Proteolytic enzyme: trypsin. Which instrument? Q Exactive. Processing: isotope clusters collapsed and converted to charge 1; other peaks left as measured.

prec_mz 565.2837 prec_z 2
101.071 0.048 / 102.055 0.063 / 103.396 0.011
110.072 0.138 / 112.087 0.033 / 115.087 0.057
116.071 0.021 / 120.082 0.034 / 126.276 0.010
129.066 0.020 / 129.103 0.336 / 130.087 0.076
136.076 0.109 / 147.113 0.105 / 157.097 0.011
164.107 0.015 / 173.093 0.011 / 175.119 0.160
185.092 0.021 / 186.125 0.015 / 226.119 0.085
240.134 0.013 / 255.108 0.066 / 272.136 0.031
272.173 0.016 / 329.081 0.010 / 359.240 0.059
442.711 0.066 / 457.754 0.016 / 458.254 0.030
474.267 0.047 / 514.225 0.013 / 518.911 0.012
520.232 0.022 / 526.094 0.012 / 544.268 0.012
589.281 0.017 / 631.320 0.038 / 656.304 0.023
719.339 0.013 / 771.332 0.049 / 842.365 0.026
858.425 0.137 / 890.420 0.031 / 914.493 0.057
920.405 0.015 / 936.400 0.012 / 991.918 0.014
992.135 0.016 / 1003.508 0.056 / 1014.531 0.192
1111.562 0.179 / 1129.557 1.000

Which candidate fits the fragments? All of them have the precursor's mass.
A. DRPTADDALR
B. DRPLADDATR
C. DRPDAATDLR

A fits best. Matching the b and y ions to the spectrum gives 9 for A, 4 for B and 5 for C.

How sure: 99%
Interpreted peaks:
112.087  immonium R-NH3
175.119  y1
255.108  b2-NH3
272.136  b2
359.240  y3
474.267  y4
656.304  b6
771.332  b7
842.365  b8
858.425  y8
1014.531  y9
1129.557  precursor